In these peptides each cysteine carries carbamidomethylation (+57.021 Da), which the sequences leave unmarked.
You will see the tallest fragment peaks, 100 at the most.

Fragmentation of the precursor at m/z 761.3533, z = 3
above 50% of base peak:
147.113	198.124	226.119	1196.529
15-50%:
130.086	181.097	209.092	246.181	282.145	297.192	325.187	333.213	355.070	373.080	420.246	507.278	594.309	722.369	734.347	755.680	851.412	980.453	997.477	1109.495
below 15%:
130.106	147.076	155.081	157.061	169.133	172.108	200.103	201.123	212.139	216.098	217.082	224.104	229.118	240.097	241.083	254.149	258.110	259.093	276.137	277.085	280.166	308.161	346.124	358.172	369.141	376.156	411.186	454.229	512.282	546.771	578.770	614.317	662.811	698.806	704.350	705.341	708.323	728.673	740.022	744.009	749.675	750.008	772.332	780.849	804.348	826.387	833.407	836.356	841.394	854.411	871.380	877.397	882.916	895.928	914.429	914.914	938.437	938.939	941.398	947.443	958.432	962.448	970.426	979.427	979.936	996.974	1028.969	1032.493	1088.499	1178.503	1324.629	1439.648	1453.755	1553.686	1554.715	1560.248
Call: [Acetyl]-QAVEMKNDKSEEEQSSSSVK, 0.85 or QAVEMK[Acetyl]NDKSEEEQSSSSVK, 0.10
The doubt is over which residue is modified.
Modifications: acetylation on the N-terminus | Calculated mass: 2281.0380 Da | Precursor mass error: +0.0 ppm | Intensity explained: 44% | Bonds covered: 15 of 19 | Protein match: Heterogeneous nuclear ribonucleoproteins C1/C2 (HNRNPC, P07910) | Residues: 224-243 | Organism: Homo sapiens | Observed mass: 2281.038 Da | Residues whose order the peaks leave open: Q1-M5
Explained peaks for the first candidate:
130.086	y1-NH3
147.113	y1
201.123	internal VE-CO
216.098	internal QS
217.082	internal SE
224.104	b2-H2O
229.118	internal VE
240.097	internal EQ-H2O
241.083	internal EE-H2O
246.181	y2
258.110	internal EQ
259.093	internal EE
333.213	y3
346.124	internal SEE
358.172	internal KND
420.246	y4
507.278	y5
578.770	b10-NH3 2+
594.309	y6
662.811	y12 2+
704.350	y7-H2O
705.341	y7-NH3
722.369	y7
755.680	prec-NH3 3+
772.332	b13-NH3 2+
780.849	b13 2+
833.407	y8-H2O
836.356	b14-NH3 2+
841.394	y15 2+
851.412	y8
941.398	b8-NH3
958.432	b8
962.448	y9-H2O
980.453	y9
1109.495	y10
1196.529	y11
1324.629	y12
1439.648	y13
1553.686	y14

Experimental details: The sample comes from Homo sapiens. Sample details: clinical group: histologically normal; time: fetal; material: heart; extract: SDS-PAGE gel protein fractionation; method: gel fractionation, LTQ Orbitrap Velos; fraction: 18. Digestion: trypsin. Fragmentation = HCD.